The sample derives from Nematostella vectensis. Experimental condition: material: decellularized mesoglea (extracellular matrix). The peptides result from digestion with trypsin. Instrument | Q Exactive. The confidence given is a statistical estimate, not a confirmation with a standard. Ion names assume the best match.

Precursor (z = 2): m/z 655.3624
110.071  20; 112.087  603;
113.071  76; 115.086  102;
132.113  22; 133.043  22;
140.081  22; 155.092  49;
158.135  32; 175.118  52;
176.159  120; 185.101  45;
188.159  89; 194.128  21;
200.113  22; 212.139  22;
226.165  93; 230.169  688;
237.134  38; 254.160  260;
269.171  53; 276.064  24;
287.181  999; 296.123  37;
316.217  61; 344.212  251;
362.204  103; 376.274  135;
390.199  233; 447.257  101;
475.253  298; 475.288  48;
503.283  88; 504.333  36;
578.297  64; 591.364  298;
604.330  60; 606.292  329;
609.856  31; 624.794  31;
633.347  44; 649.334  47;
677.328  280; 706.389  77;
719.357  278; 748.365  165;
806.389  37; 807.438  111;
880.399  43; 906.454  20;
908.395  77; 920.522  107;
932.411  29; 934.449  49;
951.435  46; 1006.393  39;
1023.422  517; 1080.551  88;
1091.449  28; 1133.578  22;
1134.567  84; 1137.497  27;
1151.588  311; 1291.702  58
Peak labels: 133.043 is immonium C(cam), 230.169 is tag ion, 362.204 is a1+, 376.274 is y1+, 390.199 is b1+, 475.288 is a2+, 503.283 is b2+, 504.333 is y2+, 591.364 is y3+, 604.330 is b3+, 706.389 is y4+, 719.357 is b4+, 806.389 is b5+, 807.438 is y5+, 906.454 is a6+, 920.522 is y6+, 934.449 is b6+
Call: [TMT6plex]-C[Carbamidomethyl]LTDSQK[TMT6plex]
Confidence: 99%
Formula: C49[13C]8H98N12[15N]2O18S; Calculated monoisotopic mass: 1308.7113 Da; Precursor error: -0.8 ppm; Matched intensity: 29%; Cleavages seen: 6 of 6; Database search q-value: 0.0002; Protein: AAA+ ATPase domain-containing protein (NEMVEDRAFT_v1g87696, A7RNA9); Protein positions: 482-488; Species: Nematostella vectensis; Neutral mass: 1308.710 Da